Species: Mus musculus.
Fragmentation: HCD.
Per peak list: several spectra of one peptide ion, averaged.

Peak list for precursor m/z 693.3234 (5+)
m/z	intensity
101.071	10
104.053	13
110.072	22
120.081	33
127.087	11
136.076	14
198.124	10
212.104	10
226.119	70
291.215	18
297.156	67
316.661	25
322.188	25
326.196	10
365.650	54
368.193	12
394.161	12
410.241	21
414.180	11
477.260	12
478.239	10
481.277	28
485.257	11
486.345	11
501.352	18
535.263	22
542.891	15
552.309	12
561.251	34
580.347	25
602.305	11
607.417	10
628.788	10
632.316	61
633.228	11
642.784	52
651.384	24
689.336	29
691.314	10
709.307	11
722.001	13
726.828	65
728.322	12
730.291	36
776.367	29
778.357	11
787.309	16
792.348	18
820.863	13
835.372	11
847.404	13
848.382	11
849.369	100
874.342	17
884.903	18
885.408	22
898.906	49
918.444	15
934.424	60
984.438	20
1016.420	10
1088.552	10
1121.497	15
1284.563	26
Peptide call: (+144.10)-FC(+57.02)QEFQHYPAMGGVAPQALAVAASGPGSS(+79.97)FR, favoured; (+144.10)-FC(+57.02)QEFQHYPAMGGVAPQALAVAASGPGS(+79.97)SFR, outside chance
The doubt is over which residue is modified.
From protein: Pregnancy zone protein (Pzp, Q61838) | Location: 688-718
Ion assignments for the first candidate:
849.369  b13++
226.119  int(PQ)
297.156  int(APQ)
726.828  b10++
632.316  y6-H3PO4
934.424  b15++
365.650  y6++
642.784  b8++
898.906  b14++
730.291  y6
561.251  b7++
120.081  imm. F
776.367  y8-H3PO4
689.336  y7-H3PO4
481.277  int(PQALA)
1284.563  b8
316.661  y6-H3PO4++
322.188  y2
580.347  int(PQALAV)
535.263  y5-H3PO4
110.072  imm. H
410.241  int(PQAL)
984.438  b6
792.348  b11++
874.342  y8
787.309  y7
918.444  y10-H3PO4
1121.497  b7
136.076  imm. Y
104.053  imm. M
847.404  y9-H3PO4
820.863  b12++
394.161  y7++
368.193  int(APQA)
709.307  b4
414.180  int(PAMGG)
1088.552  y12-H3PO4
212.104  int(GPG)
1016.420  y10
198.124  int(PQ-CO)
101.071  imm. Q
478.239  y4-H3PO4
691.314  b9++